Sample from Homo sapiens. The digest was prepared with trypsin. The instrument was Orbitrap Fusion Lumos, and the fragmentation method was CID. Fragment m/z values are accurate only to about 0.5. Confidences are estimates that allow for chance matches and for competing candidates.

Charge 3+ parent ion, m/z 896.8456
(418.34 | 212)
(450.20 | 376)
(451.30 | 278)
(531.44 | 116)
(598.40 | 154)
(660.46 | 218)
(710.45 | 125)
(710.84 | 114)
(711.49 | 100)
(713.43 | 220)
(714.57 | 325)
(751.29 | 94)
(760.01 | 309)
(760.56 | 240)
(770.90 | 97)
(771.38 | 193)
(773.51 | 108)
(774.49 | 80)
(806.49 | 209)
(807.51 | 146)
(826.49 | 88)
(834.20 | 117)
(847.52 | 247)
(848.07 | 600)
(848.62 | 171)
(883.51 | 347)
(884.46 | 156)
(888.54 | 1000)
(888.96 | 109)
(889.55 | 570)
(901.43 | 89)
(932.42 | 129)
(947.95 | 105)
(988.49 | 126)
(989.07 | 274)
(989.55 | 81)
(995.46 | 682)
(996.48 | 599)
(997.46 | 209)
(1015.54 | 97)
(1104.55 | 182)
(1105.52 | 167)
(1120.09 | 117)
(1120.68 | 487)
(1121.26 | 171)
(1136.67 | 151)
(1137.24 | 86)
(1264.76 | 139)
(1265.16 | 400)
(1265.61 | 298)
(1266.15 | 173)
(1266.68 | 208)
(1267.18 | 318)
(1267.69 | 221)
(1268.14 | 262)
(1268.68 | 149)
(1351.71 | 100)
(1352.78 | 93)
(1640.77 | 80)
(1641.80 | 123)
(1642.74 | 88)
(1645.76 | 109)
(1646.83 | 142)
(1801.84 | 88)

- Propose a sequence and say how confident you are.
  {"(+304.21)-LLEIDPYLK(+304.21)PYAVDFQR": "99%"}

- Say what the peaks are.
  m/z 450.20: y3
m/z 995.46: y8
m/z 714.57: y9(2+)
m/z 771.38: y10(2+)
m/z 901.43: y12(2+)
m/z 1015.54: y14(2+)
m/z 418.34: b1
m/z 531.44: b2
m/z 660.46: b3
m/z 773.51: b4
m/z 888.54: b5
m/z 847.52: b9(2+)
m/z 1120.09: b14(2+)